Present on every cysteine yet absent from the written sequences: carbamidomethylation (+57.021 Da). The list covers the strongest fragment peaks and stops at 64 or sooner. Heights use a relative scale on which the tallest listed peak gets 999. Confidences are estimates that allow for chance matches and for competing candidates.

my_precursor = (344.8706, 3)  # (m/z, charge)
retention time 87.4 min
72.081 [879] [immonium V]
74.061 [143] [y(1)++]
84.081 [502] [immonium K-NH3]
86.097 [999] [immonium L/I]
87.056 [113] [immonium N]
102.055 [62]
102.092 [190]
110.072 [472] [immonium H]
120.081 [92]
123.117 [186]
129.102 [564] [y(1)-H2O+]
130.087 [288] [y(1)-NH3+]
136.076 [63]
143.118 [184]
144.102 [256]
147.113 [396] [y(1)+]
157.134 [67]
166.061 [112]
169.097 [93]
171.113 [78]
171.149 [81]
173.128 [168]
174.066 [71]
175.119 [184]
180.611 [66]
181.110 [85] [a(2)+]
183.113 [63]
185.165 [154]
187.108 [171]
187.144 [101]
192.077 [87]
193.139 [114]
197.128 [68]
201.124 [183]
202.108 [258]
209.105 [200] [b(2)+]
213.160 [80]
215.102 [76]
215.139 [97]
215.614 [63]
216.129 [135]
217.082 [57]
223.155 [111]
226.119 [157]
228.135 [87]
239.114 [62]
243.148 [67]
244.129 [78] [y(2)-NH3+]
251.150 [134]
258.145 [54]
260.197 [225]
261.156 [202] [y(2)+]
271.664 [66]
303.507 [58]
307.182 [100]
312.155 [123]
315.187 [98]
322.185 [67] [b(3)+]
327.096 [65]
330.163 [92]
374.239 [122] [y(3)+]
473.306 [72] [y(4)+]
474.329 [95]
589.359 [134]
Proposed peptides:
1) AHIHTVINK (very high, 99%)
Elemental formula: C46H77N15O12
Mass error: +2.3 ppm
Backbone bonds with an ion: 6 of 8
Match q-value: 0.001
Protein: Stress-induced protein 1 (sip-1, Q20363)
Location: 108-116
Organism: Caenorhabditis elegans
Precursor neutral mass: 1031.590 Da

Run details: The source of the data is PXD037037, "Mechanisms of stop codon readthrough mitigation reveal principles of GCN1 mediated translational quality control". Organisms in this study: Caenorhabditis elegans and Homo sapiens. For digestion, trypsin was used. Instrument used: Q Exactive HF. Fragmentation used: HCD.